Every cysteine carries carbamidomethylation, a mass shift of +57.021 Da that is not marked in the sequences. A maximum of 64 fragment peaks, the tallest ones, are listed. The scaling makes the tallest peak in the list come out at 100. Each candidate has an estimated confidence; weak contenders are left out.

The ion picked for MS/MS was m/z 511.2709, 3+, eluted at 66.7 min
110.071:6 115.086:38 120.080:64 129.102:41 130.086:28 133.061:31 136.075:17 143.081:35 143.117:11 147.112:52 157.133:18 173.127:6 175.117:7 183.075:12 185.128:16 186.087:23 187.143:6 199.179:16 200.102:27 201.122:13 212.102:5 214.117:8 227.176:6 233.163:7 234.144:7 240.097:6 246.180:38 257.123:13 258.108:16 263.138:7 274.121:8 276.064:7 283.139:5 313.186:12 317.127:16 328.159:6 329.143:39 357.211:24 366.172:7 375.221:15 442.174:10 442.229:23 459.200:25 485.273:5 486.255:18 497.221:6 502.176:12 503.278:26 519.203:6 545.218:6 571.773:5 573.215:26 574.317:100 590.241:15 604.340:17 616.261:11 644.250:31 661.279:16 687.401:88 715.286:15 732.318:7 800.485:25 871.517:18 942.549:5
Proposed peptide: AAANMMAALLAQEVK (prob. 99%)
Precursor mass error: +0.7 ppm
Share of listed intensity explained: 77%
Bond coverage: 13 of 14
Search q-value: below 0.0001
Taxon: Phaeodactylum tricornutum
Precursor neutral mass: 1530.791 Da
Order taken from the database: none
Fragment assignments:
- y5, 574.32
- y6, 687.40
- y1, 147.11
- y1-H2O, 129.10
- internal AQE, 329.14
- y2, 246.18
- a2, 115.09
- b2, 143.08
- b7-NH3, 644.25
- y1-NH3, 130.09
- internal AQ, 200.10
- b6-NH3, 573.22
- y4, 503.28
- b5, 459.20
- y7, 800.49
- y3-H2O, 357.21
- internal LAQE, 442.23
- internal AN, 186.09
- y4-NH3, 486.26
- internal AL-CO, 157.13
- y8, 871.52
- b7, 661.28
- internal LL-CO, 199.18
- internal QE, 258.11
- internal AL, 185.13
- internal ANM, 317.13
- b8-NH3, 715.29
- b6, 590.24
- y3, 375.22
- internal AAN, 257.12
- internal LAQ, 313.19
- b5-NH3, 442.17
- internal MAA, 274.12
- b3, 214.12
- b8, 732.32
- b4, 328.16
- internal QE-H2O, 240.10
- internal LL, 227.18
- y9, 942.55
- y4-H2O, 485.27

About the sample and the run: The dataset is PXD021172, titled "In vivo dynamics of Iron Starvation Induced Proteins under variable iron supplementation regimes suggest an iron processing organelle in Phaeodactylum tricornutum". The sample was obtained from Phaeodactylum tricornutum. Cleavage enzyme: trypsin. For these measurements the instrument was Q Exactive Plus.